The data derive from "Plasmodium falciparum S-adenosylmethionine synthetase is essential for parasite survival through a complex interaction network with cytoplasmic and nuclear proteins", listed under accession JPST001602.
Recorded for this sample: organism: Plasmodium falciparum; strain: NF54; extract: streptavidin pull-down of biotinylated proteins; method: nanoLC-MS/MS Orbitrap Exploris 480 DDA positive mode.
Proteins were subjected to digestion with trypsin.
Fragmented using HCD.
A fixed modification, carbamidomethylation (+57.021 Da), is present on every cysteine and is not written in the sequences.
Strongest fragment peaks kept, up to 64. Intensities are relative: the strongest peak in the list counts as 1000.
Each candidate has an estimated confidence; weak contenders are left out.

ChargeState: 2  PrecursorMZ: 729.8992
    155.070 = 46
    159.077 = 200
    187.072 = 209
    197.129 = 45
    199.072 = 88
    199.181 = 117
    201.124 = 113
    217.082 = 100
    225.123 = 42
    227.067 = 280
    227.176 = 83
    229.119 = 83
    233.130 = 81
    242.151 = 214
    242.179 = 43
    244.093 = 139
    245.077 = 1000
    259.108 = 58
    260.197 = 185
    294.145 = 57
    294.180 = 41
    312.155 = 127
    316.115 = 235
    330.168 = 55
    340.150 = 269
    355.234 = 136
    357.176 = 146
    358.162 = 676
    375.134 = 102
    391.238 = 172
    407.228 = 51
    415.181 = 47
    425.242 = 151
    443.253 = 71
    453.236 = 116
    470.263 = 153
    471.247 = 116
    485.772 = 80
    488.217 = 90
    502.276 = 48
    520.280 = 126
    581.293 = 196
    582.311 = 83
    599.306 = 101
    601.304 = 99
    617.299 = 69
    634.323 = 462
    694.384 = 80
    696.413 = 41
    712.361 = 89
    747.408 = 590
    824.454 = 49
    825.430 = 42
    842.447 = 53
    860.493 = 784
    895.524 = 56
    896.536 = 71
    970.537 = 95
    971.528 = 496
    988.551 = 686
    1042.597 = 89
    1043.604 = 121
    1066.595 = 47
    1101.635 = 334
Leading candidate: EDLLQLLNEMLK 0.99
PTMs: none | Elemental formula: C64H111N15O21S | Calculated mass: 1457.7800 Da | Precursor error: +2.7 ppm | Matched intensity: 78% | Observed mass: 1457.784 Da | Order taken from the database: E1-D2, L11-K12
Peak assignments: 260.197 y2 | 391.238 y3 | 520.280 y4 | 634.323 y5 | 747.408 y6 | 860.493 y7 | 988.551 y8 | 1101.635 y9 | 245.077 b2 | 358.162 b3 | 471.247 b4 | 599.306 b5 | 617.299 y5-17 | 970.537 y8-18 | 971.528 y8-17 | 485.772 y8-18^2 | 227.067 b2-18 | 340.150 b3-18 | 453.236 b4-18 | 581.293 b5-18 | 694.384 b6-18 | 217.082 a2 | 330.168 a3 | 443.253 a4 | 199.181 internal-LL-28 | 201.124 internal-DL-28 | 227.176 internal-LL | 229.119 internal-DL | 242.151 internal-LQ | 244.093 internal-NE | 355.234 internal-LLQ | 357.176 internal-LNE | 375.134 internal-NEM | 470.263 internal-DLLQ | 488.217 internal-LNEM